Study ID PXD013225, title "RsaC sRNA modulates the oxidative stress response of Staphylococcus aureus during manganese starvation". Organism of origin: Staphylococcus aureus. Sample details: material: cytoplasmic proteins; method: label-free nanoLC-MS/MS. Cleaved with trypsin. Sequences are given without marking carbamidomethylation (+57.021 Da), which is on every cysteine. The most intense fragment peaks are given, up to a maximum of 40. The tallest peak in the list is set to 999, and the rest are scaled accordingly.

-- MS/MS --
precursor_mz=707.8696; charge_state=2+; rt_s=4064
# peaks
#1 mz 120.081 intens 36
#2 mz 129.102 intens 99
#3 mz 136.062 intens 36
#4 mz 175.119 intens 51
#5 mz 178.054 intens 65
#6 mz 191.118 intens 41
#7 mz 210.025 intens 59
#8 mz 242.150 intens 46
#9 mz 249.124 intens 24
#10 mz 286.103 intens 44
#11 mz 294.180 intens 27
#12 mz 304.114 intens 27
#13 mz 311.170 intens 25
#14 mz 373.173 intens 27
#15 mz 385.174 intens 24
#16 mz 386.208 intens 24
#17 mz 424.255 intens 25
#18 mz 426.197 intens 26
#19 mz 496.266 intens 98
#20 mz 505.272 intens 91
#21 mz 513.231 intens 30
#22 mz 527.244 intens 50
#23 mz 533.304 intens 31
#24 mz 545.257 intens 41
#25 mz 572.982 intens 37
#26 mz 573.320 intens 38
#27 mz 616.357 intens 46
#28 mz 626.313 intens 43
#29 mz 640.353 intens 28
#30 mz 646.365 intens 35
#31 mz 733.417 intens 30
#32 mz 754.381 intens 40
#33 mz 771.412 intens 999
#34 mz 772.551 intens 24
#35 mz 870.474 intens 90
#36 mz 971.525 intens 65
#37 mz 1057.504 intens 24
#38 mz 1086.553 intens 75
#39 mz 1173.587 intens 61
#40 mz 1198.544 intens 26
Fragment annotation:
  175.119 y1
  771.412 y7
  386.208 y7++
  870.474 y8
  971.525 y9
  1086.553 y10
  1173.587 y11
  242.150 b3
  545.257 b6
  754.381 y7-NH3
  311.170 b4-H2O
  426.197 b5-H2O
  527.244 b6-H2O
  626.313 b7-H2O
  286.103 int. SDT-H2O
  304.114 int. SDT
  373.173 int. GLSD
Shortlist: {"AGLSDTVPGQTVNR": "probable"}
Modifications: none; Chemical formula: C58H99N19O22; Precursor error: +2.4 ppm; Intensity explained: 64%; Cleavages seen: 6 of 13; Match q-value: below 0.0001; Neutral mass: 1413.725 Da; Order taken from the database: A1-L3, P8-N13